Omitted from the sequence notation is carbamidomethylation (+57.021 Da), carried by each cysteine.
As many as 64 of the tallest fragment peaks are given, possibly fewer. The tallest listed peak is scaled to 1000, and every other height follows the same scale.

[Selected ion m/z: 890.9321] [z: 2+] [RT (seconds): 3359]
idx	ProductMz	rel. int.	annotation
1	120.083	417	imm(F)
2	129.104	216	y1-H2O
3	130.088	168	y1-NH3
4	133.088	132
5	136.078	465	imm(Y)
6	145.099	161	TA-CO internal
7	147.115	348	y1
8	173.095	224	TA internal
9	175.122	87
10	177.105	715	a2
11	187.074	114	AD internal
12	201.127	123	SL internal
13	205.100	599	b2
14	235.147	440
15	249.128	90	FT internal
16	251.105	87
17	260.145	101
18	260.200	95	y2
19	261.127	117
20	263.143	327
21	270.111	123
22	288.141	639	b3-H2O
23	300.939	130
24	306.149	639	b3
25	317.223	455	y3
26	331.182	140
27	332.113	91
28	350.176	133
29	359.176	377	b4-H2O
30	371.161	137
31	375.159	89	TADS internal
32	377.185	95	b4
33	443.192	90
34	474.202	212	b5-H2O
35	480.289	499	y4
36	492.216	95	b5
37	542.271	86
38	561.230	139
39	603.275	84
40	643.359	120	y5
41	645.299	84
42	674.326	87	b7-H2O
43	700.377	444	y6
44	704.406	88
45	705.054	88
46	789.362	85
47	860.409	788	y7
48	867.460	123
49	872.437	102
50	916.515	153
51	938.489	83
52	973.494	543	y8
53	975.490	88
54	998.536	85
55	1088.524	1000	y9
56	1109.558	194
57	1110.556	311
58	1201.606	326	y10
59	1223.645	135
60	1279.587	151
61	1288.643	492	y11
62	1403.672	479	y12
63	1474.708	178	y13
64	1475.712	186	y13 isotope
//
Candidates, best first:
1. GFTADSLDICGYYGLK picked at isotope +1 (prob. 90%)
Chemical formula: C80H118N18O26S | Intensity explained: 73% | Backbone bonds with an ion: 14 of 15 | Observed mass: 1779.850 Da (M+1 peak) | Residues the ladder does not order: G1-F2

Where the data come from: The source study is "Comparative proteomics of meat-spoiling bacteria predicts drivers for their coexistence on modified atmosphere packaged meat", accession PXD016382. The sample: material: bacterial cells; medium: meat simulation medium; time: exponential growth phase. The peptides result from digestion with trypsin. Tandem mass spectra were obtained on Q Exactive HF-X by means of HCD fragmentation.